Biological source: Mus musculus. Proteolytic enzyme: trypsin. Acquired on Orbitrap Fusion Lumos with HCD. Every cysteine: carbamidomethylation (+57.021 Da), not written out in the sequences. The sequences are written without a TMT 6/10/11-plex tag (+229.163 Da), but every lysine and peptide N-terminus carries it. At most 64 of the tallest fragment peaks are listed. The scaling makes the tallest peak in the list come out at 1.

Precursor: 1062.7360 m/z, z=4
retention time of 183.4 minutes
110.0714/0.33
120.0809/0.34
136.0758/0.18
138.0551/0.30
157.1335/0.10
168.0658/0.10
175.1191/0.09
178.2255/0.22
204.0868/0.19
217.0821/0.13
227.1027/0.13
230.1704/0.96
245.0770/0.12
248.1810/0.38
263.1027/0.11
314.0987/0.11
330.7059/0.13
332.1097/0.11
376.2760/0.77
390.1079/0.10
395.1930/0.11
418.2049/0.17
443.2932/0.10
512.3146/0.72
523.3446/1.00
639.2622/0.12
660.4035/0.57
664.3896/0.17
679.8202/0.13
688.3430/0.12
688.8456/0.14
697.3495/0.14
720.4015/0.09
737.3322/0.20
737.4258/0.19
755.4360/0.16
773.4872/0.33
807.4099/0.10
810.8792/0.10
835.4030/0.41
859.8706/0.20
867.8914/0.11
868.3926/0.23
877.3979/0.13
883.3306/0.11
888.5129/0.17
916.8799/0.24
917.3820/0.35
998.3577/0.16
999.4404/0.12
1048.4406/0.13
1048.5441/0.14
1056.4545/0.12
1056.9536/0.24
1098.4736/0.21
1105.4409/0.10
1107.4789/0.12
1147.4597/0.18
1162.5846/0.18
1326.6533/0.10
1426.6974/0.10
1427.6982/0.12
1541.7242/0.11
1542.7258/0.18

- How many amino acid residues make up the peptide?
  Length: 32 residues.

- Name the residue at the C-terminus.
  K (lysine).

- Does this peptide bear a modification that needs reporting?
  Yes. Reportable: phosphorylation on S3.

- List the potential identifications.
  {"GRS[Phospho]PQPPAEEDEDDFDDTLVAIDTYNCDLHFK": "near certain"}

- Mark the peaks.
  imm. H: 110.07
imm. F: 120.08
imm. Y: 136.08
int(DT): 217.08
whole tag: 230.17
int(ED): 245.08
int(DF): 263.10
int(DDT-H2O): 314.10
y3++: 330.71
int(DDT): 332.11
y1+: 376.28
int(NCD): 390.11
int(PPAE): 395.19
b5++: 418.20
b2+: 443.29
b3-H3PO4+: 512.31
y2+: 523.34
int(PPAEED): 639.26
y3+: 660.40
b10++: 679.82
b11-H3PO4++: 688.34
b11-H3PO4++ 13C: 688.85
b11++: 737.33
b5-H3PO4+: 737.43
y4+: 773.49
a5+: 807.41
b5+: 835.40
b14-H3PO4++: 867.89
b14-H3PO4++ 13C: 868.39
y5+: 888.51
b14++: 916.88
b14++ 13C: 917.38
y6+: 1048.54
b17-H3PO4++: 1056.45
b17-H3PO4++ 13C: 1056.95
b17++: 1105.44
b18-NH3++: 1147.46
y7+: 1162.58
y9+: 1426.70
y9+ 13C: 1427.70
y10+: 1541.72
y10+ 13C: 1542.73

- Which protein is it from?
  Heterogeneous nuclear ribonucleoprotein U-like protein 1 (Hnrnpul1, Q8VDM6), residues 193 to 224.